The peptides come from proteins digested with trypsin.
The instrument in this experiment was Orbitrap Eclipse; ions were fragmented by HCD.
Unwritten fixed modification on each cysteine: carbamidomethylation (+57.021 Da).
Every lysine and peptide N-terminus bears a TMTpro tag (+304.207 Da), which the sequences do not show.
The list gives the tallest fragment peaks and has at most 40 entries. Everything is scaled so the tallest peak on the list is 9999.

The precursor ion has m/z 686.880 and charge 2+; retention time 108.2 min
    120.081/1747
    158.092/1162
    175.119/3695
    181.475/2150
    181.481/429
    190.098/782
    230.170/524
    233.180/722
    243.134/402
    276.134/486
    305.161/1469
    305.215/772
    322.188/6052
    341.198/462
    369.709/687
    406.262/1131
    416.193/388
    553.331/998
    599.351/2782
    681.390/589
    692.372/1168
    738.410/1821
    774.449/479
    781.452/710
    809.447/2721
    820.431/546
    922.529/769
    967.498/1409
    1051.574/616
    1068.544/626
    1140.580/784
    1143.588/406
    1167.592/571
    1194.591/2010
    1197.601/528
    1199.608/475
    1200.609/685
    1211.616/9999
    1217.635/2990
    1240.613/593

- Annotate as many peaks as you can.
  y2 (322.188); y1 (175.119); b5 (809.447); b4 (738.410); F immonium (120.081); y2-NH3 (305.161); y8 (967.498); y6 (692.372); y1-NH3 (158.092); b1 (406.262); b2 (553.331); cleaved tag (305.215); b6 (922.529); a5 (781.452); b7 (1051.574); b3 (681.390); y7 (820.431); int. FQ (276.134); int. LE (243.134)

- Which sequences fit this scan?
  * TFQGALEFR - 0.99

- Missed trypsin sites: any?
  There are none.

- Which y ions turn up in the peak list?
  y1, y2, y6, y7 and y8.